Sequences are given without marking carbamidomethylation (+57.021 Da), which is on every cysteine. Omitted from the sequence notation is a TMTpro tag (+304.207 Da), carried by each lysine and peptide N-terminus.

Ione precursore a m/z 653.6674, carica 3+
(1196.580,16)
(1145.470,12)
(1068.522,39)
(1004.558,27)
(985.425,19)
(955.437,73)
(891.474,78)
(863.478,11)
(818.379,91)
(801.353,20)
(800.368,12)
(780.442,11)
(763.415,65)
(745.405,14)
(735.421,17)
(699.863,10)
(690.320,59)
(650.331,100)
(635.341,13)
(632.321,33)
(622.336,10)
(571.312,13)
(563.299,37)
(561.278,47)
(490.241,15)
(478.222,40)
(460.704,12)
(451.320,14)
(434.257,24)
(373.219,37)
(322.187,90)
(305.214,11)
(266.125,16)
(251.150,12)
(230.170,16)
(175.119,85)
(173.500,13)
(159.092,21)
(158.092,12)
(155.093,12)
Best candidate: EESLQLHQEAWER
Certainty: firm
Share of listed intensity explained: 81%
Residues the ladder does not order: W11-E12
Matched peaks:
650.331: b3
818.379: y6
175.119: y1
891.474: b5
955.437: y7
763.415: b4
690.320: y5
561.278: y4
478.222: y7²⁺
1068.522: y8
563.299: b2
632.321: b3-H2O
1004.558: b6
434.257: b1
159.092: imm. W
801.353: y6-NH3
735.421: a4
266.125: internal HQ
1196.580: y9
490.241: y3
745.405: b4-H2O
635.341: b8²⁺
571.312: b7²⁺
251.150: internal LH
800.368: y6-H2O
158.092: y1-NH3
863.478: a5
305.214: cleaved tag
622.336: a3
699.863: b9²⁺

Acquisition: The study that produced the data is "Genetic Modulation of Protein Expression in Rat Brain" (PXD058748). The sample is from Rattus norvegicus. Recorded for this sample: material: whole brain. Digest: trypsin. Spectra from Orbitrap Fusion, fragmentation method HCD.